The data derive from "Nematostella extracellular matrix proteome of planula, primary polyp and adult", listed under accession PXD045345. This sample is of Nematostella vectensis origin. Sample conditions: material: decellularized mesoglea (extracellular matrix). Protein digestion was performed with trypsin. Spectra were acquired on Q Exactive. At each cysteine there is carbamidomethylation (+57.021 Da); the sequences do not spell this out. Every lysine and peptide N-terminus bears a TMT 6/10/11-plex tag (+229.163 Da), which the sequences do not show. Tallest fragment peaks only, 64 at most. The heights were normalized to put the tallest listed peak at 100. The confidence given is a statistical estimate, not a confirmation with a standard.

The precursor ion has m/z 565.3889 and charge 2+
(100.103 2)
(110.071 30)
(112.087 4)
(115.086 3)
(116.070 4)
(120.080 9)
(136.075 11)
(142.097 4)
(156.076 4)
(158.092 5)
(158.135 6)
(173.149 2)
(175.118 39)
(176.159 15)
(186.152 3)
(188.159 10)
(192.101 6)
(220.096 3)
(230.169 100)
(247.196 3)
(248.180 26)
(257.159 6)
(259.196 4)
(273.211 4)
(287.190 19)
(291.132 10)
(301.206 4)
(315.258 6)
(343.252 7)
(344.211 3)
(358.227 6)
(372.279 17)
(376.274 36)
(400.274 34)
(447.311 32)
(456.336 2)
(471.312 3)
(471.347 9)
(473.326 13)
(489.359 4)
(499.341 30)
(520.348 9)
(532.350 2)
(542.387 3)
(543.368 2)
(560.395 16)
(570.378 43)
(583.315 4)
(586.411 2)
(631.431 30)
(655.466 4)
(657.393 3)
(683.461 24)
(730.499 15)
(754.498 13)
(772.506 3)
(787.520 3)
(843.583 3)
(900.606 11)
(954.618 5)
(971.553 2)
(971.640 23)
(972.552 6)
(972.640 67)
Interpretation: GLVAIAK [firm, 99%]
Modifications: only the fixed ones; Molecular formula: C47[13C]8H98N10[15N]2O12; Residues whose order the peaks leave open: none
Interpreted peaks: tag ion at 230.169, b4 at 570.378, y1 at 376.274, b2 at 400.274, y2 at 447.311, y4 at 631.431, b3 at 499.341, b5 at 683.461, b1 at 287.190, a2 at 372.279, y3 at 560.395, y5 at 730.499, b6 at 754.498, a3 at 471.347, a5 at 655.466, a1 at 259.196, y3-H2O at 542.387, y6 at 843.583, y3-NH3 at 543.368